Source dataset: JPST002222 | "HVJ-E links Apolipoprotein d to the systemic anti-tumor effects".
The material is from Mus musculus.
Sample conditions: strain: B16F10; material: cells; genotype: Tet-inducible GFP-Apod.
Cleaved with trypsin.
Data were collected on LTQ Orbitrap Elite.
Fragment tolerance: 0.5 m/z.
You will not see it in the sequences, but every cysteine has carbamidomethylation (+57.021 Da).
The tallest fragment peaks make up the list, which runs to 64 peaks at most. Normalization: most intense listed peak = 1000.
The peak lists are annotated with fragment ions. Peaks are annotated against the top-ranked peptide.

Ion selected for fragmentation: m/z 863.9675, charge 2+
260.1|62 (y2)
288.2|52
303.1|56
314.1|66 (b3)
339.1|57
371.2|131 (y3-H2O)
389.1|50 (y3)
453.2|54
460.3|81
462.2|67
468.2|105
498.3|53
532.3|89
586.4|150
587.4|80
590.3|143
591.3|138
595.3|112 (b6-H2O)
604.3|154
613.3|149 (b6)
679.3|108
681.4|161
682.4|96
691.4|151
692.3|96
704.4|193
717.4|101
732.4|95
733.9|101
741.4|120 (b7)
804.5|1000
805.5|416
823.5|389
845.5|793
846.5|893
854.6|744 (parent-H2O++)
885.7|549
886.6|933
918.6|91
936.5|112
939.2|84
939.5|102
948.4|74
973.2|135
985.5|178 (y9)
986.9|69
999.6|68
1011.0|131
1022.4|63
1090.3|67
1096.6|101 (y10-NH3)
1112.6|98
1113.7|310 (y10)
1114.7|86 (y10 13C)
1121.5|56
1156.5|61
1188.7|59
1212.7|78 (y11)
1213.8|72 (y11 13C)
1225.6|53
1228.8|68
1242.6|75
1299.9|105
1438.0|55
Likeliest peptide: TPDLSVQLPSADLELK isolated at M+1
Estimated probability: 0.85
PTMs: none | Chemical formula: C76H128N18O27 | Calculated mass: 1724.9196 Da | Backbone bonds with an ion: 6 of 15 | Stretches of unproven order: T1-D3, L4-S5, L8-L13, L15-K16